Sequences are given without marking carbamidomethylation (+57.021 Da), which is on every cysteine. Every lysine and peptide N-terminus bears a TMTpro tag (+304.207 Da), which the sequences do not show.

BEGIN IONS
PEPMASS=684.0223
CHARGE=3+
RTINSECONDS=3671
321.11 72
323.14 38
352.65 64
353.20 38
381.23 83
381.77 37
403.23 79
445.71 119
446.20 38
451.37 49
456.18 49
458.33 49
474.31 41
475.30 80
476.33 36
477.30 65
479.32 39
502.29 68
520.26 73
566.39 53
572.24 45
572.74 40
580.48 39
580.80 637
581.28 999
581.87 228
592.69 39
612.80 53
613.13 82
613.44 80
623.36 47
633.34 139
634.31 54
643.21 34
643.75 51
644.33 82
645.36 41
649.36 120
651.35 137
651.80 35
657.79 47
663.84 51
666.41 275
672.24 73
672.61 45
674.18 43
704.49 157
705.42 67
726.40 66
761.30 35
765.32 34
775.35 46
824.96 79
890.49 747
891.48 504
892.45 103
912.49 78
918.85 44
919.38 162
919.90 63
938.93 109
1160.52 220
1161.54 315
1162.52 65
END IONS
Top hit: SQIAGEPGNQDFVEVR, 99%
Formula: C82[13C]7H141N23[15N]2O30 | Explained intensity: 48% | Bond coverage: 10 of 15 | Measured neutral mass: 2049.045 Da
Matched peaks:
381.23,b5(2+)
403.23,y3
445.71,b6(2+)
520.26,b2
581.28,y10(2+)
633.34,b3
634.31,b3+i
644.33,b10(2+)
649.36,y5
704.49,b4
705.42,b4+i
890.49,b6
891.48,b6+i
892.45,y7
938.93,b15(2+)
1160.52,y10

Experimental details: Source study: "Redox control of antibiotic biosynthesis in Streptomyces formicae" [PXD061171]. Sampled organism(s): Streptomyces formicae. Conditions of this sample: material: whole-cell biomass; medium: SFM agar; time: 5 days growth. Digest: trypsin. MS/MS on Orbitrap Eclipse, fragmentation by CID. Low-resolution MS/MS; allow 0.5 m/z on fragment masses.